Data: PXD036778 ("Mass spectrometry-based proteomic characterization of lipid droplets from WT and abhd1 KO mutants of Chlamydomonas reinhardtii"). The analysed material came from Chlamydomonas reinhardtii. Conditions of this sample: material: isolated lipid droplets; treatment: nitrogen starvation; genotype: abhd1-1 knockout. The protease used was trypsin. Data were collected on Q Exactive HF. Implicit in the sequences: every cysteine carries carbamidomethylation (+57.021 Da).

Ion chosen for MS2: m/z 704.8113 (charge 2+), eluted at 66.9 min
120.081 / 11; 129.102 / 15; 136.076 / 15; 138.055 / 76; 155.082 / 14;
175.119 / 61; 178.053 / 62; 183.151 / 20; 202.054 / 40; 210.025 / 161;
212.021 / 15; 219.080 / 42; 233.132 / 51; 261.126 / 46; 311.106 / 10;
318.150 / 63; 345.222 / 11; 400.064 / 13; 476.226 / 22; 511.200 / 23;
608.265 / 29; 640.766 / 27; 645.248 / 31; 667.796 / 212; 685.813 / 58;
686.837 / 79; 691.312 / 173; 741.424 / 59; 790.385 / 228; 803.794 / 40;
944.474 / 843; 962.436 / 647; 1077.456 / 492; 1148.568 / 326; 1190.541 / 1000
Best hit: AM[+15.9949]LDGDVSQWDR - very high
Modifications: oxidation on M2
Cleavages seen: 7 of 11
Neutral mass: 1407.608 Da
Peak assignments:
120.081 / 11 n/a; 129.102 / 15 n/a; 136.076 / 15 n/a; 138.055 / 76 n/a; 155.082 / 14 b2-CH4SO;
175.119 / 61 y1; 178.053 / 62 n/a; 183.151 / 20 n/a; 202.054 / 40 n/a; 210.025 / 161 n/a;
212.021 / 15 n/a; 219.080 / 42 b2; 233.132 / 51 internal M[+15.9949]L-CO; 261.126 / 46 internal M[+15.9949]L; 311.106 / 10 n/a;
318.150 / 63 n/a; 345.222 / 11 n/a; 400.064 / 13 n/a; 476.226 / 22 y3; 511.200 / 23 n/a;
608.265 / 29 n/a; 640.766 / 27 n/a; 645.248 / 31 n/a; 667.796 / 212 n/a; 685.813 / 58 n/a;
686.837 / 79 n/a; 691.312 / 173 y5; 741.424 / 59 n/a; 790.385 / 228 y6; 803.794 / 40 n/a;
944.474 / 843 n/a; 962.436 / 647 y8; 1077.456 / 492 y9; 1148.568 / 326 n/a; 1190.541 / 1000 y10